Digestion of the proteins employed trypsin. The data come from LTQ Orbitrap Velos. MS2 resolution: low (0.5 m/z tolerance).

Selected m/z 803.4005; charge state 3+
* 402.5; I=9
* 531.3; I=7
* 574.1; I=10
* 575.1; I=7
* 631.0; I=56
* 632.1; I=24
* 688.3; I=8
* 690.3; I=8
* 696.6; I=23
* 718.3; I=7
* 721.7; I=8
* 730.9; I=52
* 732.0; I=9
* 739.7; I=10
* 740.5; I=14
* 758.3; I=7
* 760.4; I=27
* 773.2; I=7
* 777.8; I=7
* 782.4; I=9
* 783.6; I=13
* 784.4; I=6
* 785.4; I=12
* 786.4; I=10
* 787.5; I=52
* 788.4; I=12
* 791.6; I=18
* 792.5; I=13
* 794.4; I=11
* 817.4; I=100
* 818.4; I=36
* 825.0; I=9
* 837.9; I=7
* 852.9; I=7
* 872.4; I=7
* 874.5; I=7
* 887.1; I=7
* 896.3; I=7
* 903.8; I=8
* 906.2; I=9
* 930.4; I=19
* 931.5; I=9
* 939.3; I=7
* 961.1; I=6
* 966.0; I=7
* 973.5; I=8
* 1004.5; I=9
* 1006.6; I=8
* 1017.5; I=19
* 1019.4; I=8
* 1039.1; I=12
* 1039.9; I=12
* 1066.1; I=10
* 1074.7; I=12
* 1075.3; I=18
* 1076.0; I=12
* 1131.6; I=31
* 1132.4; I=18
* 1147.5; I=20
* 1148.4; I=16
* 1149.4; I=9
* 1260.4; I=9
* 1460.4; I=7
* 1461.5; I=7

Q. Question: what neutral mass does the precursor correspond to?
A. Applying (m/z − 1.00728) × 3 yields 2407.180 Da.

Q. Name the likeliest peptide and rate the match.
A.
1) LAEMNEIAM(ox)QLMSLGQTEAALK - 95%

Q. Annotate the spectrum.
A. y5 531.3, b11^2 631.0, b6 688.3, b12^2 696.6, b13-18^2 730.9, b13^2 739.7, y7 760.4, a7 773.2, b14-18^2 787.5, y8 817.4, y8 13C 818.4, b15^2 825.0, b8 872.4, y9 930.4, y9 13C 931.5, b17^2 939.3, y18-18^2 973.5, b18^2 1004.5, y10 1017.5, b9 1019.4, y19-18^2 or b19^2 1039.1, b20-18^2 1066.1, b20^2 1075.3, b21^2 1131.6, b10 1147.5, b11 1260.4

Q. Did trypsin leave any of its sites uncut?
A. None were missed.

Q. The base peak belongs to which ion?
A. m/z 817.4 = y8; the last 8 residues (GQTEAALK), charge 1+.

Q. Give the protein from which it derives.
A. SH3 domain-containing protein (BEMITA_LOCUS3371, A0A9P0CBB6), residues 1211 to 1232.

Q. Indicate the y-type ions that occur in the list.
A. y5, y7, y8, y9 and y10.